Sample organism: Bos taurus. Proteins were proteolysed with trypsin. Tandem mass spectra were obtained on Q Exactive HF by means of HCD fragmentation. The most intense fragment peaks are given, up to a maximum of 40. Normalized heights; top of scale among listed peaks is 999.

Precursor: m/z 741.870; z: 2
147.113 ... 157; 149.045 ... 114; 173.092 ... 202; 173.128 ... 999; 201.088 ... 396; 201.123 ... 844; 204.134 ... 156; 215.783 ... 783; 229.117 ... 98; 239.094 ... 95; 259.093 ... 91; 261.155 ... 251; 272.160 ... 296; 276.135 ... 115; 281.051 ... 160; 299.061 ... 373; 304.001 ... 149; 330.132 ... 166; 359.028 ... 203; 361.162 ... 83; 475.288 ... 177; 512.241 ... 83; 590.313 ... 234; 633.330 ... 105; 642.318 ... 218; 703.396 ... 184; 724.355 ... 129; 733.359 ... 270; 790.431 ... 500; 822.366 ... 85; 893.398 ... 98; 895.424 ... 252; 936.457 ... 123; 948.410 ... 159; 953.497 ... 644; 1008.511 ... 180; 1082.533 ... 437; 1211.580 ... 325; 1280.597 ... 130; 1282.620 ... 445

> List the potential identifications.
1. SLAEEYSLDTINK 99%

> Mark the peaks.
147.113 is y(1), 261.155 is y(2), 475.288 is y(4), 590.313 is y(5), 703.396 is y(6), 790.431 is y(7), 953.497 is y(8), 1082.533 is y(9), 1211.580 is y(10), 1282.620 is y(11), 201.123 is b(2), 272.160 is b(3), 936.457 is y(8)-17, 512.241 is b(5)-18, 173.128 is a(2), 733.359 is p-17^2, 229.117 is int. LD, 259.093 is int. EE, 330.132 is int. AEE
Probable second peptide in the scan: EAFQLFDRTGDGK [z=2] - 201.088 is b(2), 204.134 is y(2), 633.330 is y(6), 895.424 is y(8), 1008.511 is y(9), 1280.597 is b(11)